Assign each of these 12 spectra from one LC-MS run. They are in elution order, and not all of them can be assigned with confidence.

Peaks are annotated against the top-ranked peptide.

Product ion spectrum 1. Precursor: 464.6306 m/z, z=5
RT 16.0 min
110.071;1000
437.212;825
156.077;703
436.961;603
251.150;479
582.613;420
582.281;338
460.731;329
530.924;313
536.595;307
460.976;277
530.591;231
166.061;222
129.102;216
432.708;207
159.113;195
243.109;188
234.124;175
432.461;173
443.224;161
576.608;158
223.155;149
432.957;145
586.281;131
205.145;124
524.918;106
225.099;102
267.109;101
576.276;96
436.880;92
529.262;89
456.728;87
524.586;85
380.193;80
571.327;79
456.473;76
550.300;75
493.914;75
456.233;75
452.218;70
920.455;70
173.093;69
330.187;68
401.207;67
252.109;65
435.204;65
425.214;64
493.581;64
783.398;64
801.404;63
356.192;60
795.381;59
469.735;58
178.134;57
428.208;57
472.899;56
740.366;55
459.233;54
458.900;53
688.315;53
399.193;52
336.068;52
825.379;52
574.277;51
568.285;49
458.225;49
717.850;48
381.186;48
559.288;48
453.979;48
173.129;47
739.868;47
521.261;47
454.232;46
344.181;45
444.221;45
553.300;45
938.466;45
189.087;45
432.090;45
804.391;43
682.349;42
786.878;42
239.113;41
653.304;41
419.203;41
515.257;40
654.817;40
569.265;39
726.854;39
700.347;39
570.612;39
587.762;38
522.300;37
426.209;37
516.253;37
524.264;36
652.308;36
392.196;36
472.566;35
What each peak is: -
Peptide call: no peptide assigned

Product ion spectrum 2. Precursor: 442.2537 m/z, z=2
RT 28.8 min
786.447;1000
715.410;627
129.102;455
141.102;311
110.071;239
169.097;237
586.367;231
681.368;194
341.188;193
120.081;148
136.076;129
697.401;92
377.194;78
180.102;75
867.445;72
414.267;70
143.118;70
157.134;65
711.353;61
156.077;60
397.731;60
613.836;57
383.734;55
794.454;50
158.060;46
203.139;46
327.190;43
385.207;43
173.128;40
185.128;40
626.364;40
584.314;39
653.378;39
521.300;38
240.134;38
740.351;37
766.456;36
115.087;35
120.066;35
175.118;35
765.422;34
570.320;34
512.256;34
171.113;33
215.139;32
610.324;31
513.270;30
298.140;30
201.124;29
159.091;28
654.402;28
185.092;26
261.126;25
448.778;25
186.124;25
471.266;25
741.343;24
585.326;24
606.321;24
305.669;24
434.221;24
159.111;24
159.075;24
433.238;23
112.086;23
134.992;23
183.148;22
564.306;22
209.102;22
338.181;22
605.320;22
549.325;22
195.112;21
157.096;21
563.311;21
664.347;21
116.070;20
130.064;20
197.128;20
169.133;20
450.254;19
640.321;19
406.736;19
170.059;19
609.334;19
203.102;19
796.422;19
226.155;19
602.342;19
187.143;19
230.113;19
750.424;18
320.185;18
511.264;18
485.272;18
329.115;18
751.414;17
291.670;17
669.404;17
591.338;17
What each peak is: 203.139 y2 +LA, 586.367 y6, 715.410 y7 +E, 786.447 y8 +A, 169.097 b2 +PA, 298.140 b3 +E, 511.264 b5 +GR, 305.669 b6 2+ +V, 681.368 b7 +A, 341.188 b7 2+, 794.454 b8 +L, 397.731 b8 2+, 185.128 y2-H2O, 697.401 y7-H2O, 664.347 b7-NH3, 141.102 a2, 653.378 a7, 766.456 a8, 143.118 internal-VA-CO, 171.113 internal-VA, 112.086 imm R-NH3
Peptide call: PAEGRVALA
Est. probability: 98%
Modified residues: none | Explained intensity: 51% | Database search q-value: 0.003

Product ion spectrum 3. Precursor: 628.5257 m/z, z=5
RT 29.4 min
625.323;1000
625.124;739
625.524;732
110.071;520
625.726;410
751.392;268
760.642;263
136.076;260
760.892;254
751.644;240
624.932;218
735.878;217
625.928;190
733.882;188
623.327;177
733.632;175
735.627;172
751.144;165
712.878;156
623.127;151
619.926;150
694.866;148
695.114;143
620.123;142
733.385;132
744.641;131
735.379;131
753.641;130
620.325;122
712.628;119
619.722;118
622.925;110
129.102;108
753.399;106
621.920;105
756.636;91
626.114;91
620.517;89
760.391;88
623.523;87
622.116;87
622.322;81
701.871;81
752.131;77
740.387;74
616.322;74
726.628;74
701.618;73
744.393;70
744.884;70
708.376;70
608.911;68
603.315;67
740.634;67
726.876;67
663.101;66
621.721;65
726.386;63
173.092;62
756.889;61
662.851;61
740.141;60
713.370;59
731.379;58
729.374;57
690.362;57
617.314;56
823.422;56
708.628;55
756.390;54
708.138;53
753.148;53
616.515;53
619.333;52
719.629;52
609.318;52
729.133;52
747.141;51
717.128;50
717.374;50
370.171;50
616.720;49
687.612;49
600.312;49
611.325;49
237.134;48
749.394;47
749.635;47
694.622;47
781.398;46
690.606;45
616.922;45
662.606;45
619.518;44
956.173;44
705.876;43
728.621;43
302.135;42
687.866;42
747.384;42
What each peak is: -
Peptide call: not identified

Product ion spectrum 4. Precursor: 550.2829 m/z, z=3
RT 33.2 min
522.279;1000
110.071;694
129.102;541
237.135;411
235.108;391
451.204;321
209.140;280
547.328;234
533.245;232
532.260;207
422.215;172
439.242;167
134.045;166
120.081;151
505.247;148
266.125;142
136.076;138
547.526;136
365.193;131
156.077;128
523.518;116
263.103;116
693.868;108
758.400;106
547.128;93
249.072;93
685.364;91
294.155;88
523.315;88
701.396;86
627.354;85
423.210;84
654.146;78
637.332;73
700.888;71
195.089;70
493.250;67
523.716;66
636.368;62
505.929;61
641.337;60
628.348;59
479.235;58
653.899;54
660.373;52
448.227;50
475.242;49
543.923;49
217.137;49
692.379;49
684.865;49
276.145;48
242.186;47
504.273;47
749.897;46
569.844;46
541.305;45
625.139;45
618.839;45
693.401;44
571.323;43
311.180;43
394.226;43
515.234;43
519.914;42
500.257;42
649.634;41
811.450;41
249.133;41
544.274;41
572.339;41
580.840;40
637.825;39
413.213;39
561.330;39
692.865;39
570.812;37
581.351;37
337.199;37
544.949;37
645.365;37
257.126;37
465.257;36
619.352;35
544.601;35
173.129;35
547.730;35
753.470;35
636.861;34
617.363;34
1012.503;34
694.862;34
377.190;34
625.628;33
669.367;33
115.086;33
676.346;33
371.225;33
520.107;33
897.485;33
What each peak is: 134.045 y1 +D, 249.072 y2 +D, 637.332 y10 2+, 693.868 y11 2+ +L, 263.103 b2 +DF, 504.273 b4 +LK, 617.363 b5 +L, 572.339 b9 2+, 636.368 b10 2+ +Q, 700.888 b11 2+ +E, 758.400 b12 2+ +D, 684.865 y11-H2O 2+, 685.364 y11-NH3 2+, 627.354 b10-H2O 2+, 692.379 b11-NH3 2+, 749.897 b12-NH3 2+, 235.108 a2, 544.274 parent-H2O 3+, 544.601 parent-NH3 3+, 120.081 imm F
Peptide call: DFLKLKRNQQEDD
Est. probability: 95%
Modified residues: none | Explained intensity: 19% | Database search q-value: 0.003

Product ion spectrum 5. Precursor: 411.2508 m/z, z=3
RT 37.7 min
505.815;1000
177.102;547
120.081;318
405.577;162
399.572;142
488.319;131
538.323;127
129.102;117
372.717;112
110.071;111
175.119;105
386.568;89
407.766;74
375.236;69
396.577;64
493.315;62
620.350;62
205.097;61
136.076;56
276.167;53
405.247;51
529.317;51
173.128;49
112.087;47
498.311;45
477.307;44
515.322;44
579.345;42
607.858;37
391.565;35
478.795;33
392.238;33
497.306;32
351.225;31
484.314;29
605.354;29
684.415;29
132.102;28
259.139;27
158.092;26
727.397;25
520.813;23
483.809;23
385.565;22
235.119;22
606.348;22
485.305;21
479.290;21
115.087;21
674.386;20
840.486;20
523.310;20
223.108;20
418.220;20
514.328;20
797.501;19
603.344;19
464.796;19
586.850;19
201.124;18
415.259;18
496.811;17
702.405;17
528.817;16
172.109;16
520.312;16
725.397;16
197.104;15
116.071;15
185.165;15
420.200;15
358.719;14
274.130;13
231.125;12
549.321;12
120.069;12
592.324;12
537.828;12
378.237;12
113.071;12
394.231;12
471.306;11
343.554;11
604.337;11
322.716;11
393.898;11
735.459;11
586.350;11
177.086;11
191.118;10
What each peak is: 175.119 y1 +R, 276.167 y2 +T, 375.236 y3 +V, 488.319 y4 +L, 322.716 y5 2+ +R, 351.225 y6 2+ +G, 407.766 y7 2+ +I, 514.328 y9 2+ +GR, 205.097 b2 +GF, 418.220 b4 +GR, 372.717 b7 2+ +IGR, 478.795 b9 2+ +LV, 529.317 b10 2+ +T, 158.092 y1-NH3, 259.139 y2-NH3, 684.415 y6-NH3, 797.501 y7-NH3, 477.307 y8-NH3 2+, 505.815 y9-NH3 2+, 579.345 y10-NH3 2+, 727.397 b7-NH3, 840.486 b8-NH3, 520.312 b10-H2O 2+, 177.102 a2, 405.247 parent-H2O 3+, 405.577 parent-NH3 3+, 173.128 internal-VT-CO, 201.124 internal-VT, 112.087 imm R-NH3, 120.081 imm F
Peptide call: GFGRIGRLVTR
Est. probability: 90%
Modified residues: none | Explained intensity: 64%

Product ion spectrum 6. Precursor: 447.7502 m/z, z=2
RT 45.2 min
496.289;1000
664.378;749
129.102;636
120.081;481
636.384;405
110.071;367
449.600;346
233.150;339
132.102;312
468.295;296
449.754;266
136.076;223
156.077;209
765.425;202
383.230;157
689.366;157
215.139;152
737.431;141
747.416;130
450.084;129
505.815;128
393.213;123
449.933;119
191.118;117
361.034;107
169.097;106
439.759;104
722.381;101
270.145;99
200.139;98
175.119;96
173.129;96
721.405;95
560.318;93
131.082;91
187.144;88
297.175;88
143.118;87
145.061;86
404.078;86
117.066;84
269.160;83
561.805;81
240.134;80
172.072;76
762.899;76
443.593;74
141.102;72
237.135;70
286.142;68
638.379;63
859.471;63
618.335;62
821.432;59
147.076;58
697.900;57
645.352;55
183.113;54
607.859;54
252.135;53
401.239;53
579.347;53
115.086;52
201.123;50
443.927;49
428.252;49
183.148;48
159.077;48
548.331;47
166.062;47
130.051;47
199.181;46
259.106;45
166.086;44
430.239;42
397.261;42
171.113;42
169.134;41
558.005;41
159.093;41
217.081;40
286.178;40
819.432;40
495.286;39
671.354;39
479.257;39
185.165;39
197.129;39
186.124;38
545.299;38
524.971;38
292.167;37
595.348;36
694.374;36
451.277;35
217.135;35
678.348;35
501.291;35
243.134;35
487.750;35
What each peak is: -
Peptide call: not identified

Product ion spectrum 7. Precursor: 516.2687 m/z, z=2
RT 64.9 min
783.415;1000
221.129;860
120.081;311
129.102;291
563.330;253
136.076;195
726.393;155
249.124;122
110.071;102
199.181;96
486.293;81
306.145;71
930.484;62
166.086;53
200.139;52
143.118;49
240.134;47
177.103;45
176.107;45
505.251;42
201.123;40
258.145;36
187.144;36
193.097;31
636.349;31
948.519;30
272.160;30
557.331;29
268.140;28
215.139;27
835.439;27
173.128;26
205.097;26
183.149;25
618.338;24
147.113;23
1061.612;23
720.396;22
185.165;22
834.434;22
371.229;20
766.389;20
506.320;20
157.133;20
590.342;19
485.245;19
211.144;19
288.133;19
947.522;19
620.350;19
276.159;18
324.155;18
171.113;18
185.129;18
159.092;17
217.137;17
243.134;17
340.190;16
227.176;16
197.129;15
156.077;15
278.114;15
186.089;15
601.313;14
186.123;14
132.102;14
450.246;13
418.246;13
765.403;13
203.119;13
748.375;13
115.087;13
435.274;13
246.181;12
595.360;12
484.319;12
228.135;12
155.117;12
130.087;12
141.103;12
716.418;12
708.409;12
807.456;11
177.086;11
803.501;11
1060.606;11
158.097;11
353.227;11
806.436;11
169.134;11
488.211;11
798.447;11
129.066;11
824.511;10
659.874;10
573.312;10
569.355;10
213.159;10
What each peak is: 166.086 y1 +F, 435.274 y3 +RL, 563.330 y5 +GA, 726.393 y6 +Y, 783.415 y7 +G, 930.484 y8 +F, 249.124 b2 +TF, 306.145 b3 +G, 418.246 y3-NH3, 766.389 y7-NH3, 288.133 b3-H2O, 221.129 a2, 129.066 internal-GA, 177.103 internal-FG-CO, 205.097 internal-FG, 278.114 internal-GYG, 120.081 imm F, 136.076 imm Y
Peptide call: TFGYGARLF
Est. probability: 95%
Modified residues: none | Explained intensity: 61% | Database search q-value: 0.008

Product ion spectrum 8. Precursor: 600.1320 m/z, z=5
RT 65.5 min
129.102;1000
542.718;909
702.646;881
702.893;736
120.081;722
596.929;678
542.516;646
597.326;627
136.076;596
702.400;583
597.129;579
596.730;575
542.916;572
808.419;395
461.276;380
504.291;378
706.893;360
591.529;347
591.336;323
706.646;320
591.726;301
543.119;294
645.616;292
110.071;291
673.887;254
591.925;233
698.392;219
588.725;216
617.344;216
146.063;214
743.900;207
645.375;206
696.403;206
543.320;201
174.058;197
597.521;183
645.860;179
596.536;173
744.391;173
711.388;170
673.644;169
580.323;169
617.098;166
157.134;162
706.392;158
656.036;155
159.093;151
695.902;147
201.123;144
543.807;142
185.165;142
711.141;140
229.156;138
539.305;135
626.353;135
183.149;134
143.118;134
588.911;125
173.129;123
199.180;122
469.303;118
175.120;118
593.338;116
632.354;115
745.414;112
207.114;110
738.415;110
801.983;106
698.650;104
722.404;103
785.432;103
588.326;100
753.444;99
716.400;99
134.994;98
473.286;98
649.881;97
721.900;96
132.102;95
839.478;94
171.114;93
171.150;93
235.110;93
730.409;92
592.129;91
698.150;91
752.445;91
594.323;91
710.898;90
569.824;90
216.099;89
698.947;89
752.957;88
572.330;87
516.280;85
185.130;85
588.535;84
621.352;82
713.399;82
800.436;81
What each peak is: 175.120 y1 +R, 473.286 y4 +ALN, 461.276 y11 3+, 504.291 y12 3+ +E, 656.036 y16 3+, 542.516 y22 5+, 174.058 b1 +(ac)-M, 516.280 b8 2+, 580.323 b9 2+ +K, 743.900 b12 2+ +TPE, 808.419 b13 2+ +E, 626.353 y10-NH3 2+, 146.063 a1, 596.536 parent-H2O 5+, 596.730 parent-NH3 5+, 120.081 imm F, 542.718 y22 5+ isotope, 542.916 y22 5+ 2nd isotope, 543.119 y22 5+ 3rd isotope, 596.929 parent-NH3 5+ isotope, 597.129 parent-NH3 5+ 2nd isotope, 597.326 parent-NH3 5+ 3rd isotope
Peptide call: (ac)-MDLLFGRRKTPEELLRQNQRALNR
Est. probability: 70%

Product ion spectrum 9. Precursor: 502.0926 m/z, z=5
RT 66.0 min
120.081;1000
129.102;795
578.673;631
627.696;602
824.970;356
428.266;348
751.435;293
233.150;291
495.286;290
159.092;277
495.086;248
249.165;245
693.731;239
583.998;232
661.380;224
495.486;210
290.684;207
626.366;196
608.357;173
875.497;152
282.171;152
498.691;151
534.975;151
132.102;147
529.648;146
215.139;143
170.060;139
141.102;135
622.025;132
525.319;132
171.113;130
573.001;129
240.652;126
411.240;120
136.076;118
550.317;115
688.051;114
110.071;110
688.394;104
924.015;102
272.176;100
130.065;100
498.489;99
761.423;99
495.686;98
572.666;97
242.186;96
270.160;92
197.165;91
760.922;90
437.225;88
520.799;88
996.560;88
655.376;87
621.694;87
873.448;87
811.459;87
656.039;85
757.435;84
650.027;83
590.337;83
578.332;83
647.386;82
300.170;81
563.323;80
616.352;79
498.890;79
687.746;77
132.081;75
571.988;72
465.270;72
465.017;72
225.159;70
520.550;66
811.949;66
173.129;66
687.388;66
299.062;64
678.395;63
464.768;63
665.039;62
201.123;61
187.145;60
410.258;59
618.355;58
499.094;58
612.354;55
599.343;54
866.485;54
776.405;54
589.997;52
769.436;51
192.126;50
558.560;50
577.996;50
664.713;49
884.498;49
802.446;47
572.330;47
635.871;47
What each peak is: 132.102 y1 +L, 233.150 y2 +T, 529.648 y13 3+, 578.673 y14 3+ +F, 627.696 y15 3+ +F, 661.380 y16 3+ +T, 693.731 y17 3+ +P, 242.186 b2 +KL, 428.266 b3 +W, 525.319 b4 +P, 626.366 b5 +T, 215.139 y2-H2O, 225.159 b2-NH3, 410.258 b3-H2O, 411.240 b3-NH3, 608.357 b5-H2O, 498.489 parent-H2O 5+, 498.691 parent-NH3 5+, 120.081 imm F, 159.092 imm W, 498.890 parent-NH3 5+ isotope, 499.094 parent-NH3 5+ 2nd isotope
Peptide call: KLWPTFFERPLVRKAFEKTL
Est. probability: 90%
Modified residues: none | Explained intensity: 38% | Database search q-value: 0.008

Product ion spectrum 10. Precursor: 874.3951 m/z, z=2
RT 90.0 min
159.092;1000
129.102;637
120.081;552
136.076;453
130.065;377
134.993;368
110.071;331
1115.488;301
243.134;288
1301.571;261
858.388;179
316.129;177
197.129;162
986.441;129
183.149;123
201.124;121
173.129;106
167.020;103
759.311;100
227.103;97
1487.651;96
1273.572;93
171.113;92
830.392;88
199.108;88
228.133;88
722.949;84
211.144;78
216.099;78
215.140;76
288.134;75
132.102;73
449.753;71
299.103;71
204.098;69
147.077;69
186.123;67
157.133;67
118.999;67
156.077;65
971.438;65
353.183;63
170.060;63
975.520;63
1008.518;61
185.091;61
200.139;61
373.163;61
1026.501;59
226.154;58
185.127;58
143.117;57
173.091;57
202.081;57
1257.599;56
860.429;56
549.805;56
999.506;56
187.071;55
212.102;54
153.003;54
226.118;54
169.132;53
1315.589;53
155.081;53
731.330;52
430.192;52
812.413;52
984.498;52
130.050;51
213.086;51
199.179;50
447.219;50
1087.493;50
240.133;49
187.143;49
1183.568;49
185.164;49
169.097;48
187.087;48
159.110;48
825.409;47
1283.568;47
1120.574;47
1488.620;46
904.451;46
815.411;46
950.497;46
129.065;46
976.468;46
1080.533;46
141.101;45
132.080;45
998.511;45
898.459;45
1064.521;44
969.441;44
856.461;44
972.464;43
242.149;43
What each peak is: 132.102 y1 +L, 447.219 y3 +WE, 759.311 b6, 858.388 b7 +V, 986.441 b8 +Q, 1115.488 b9 +E, 1301.571 b10 +W, 1487.651 b11 +W, 243.134 y2-H2O, 1283.568 b10-H2O, 731.330 a6, 830.392 a7, 1087.493 a9, 1273.572 a10, 110.071 imm H, 136.076 imm Y, 159.092 imm W
Peptide call: GSWYQHVQEWWEL
Est. probability: 90%
Modified residues: none | Explained intensity: 34% | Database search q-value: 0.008

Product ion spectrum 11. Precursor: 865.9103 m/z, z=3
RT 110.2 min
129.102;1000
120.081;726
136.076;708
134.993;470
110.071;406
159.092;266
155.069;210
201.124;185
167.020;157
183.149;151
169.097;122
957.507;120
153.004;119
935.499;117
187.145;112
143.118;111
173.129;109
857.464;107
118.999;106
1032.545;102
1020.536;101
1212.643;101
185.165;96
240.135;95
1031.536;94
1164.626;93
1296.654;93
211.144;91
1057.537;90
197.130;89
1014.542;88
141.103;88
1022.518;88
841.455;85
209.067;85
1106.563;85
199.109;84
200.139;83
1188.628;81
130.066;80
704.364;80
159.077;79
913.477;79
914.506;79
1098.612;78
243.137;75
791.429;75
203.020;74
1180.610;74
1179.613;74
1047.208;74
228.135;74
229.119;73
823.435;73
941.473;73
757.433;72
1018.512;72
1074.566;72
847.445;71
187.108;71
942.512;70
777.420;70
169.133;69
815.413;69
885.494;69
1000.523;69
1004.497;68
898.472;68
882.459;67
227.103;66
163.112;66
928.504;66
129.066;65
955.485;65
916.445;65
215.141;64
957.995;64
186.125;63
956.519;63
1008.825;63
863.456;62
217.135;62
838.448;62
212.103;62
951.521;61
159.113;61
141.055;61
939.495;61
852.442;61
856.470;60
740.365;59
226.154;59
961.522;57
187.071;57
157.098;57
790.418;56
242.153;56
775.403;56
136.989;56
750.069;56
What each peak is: -
Peptide call: unassigned

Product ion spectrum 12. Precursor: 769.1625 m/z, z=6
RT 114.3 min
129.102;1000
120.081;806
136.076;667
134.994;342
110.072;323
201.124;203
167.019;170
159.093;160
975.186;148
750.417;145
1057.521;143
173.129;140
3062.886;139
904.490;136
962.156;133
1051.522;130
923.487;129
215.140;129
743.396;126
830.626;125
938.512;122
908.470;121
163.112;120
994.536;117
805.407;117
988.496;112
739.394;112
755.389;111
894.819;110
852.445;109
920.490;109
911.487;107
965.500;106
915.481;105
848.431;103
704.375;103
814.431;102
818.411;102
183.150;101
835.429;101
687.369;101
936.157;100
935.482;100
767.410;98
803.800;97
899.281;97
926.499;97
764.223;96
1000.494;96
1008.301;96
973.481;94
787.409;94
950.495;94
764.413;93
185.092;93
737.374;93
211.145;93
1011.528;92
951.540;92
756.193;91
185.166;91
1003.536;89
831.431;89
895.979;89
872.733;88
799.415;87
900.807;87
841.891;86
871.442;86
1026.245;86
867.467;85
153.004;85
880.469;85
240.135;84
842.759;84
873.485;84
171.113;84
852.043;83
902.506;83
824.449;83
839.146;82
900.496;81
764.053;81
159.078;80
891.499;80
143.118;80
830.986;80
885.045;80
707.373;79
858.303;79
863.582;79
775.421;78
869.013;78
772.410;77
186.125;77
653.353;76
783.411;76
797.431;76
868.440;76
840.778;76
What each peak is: -
Peptide call: unassigned

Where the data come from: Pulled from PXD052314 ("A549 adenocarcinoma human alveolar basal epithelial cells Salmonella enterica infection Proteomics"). Species listed for the study: Escherichia coli and Homo sapiens. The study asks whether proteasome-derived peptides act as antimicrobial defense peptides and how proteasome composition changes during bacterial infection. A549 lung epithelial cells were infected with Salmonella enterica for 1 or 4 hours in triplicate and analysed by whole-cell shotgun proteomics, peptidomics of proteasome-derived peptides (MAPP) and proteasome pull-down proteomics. Enzyme field: none; sample not digested. How were the spectra acquired? On Orbitrap Exploris 480, using HCD.